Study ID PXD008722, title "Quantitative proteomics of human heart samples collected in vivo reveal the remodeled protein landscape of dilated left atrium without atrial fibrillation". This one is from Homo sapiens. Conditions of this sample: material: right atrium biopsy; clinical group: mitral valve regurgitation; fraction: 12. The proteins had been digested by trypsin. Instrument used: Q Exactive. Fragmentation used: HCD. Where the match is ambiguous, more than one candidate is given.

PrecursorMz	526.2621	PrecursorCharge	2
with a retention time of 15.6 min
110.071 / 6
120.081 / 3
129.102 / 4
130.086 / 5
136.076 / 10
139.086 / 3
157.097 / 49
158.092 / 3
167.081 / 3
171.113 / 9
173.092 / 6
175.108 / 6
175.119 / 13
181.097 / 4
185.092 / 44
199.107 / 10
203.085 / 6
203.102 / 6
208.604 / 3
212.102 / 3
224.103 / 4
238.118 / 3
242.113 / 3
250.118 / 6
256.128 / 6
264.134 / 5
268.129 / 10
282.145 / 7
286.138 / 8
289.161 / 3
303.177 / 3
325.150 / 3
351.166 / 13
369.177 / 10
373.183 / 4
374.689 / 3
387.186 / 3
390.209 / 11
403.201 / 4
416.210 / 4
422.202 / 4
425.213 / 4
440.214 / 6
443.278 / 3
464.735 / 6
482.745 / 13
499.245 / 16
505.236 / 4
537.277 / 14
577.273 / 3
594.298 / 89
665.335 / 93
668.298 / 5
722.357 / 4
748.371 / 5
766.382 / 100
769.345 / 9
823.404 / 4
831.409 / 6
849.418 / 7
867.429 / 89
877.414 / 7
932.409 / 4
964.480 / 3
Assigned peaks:
imm F 120.081
a_2+ 157.097
y_1-NH3+ 158.092
b_2-H2O+ 167.081
int. PT-CO 171.113
int. TA 173.092
int. TT-CO 175.108
y_1+ 175.119
int. PT-H2O 181.097
b_2+ 185.092
int. PT 199.107
int. TT 203.102
b_3-H2O+ 268.129
b_3+ 286.138
y_2+ 303.177
b_4-H2O+ 369.177
y_3-NH3+ 373.183
y_7-H2O++ 374.689
b_4+ 387.186
y_3+ 390.209
y_8-H2O++ 425.213
b_5-H2O+ 440.214
y_9++ 482.745
y_4+ 537.277
y_5-NH3+ 577.273
y_5+ 594.298
y_6+ 665.335
y_7-H2O+ 748.371
y_7+ 766.382
y_8-H2O+ 849.418
y_8+ 867.429
y_9+ 964.480
What it could be: {"SPTTAGFSQR": "99%"}
Formula: C44H70N14O16; Calculated mass: 1050.5094 Da; Share of listed intensity explained: 79%; Backbone bonds with an ion: 9 of 9; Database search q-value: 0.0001; Taxon: Homo sapiens; Precursor neutral mass: 1050.510 Da; Order taken from the database: none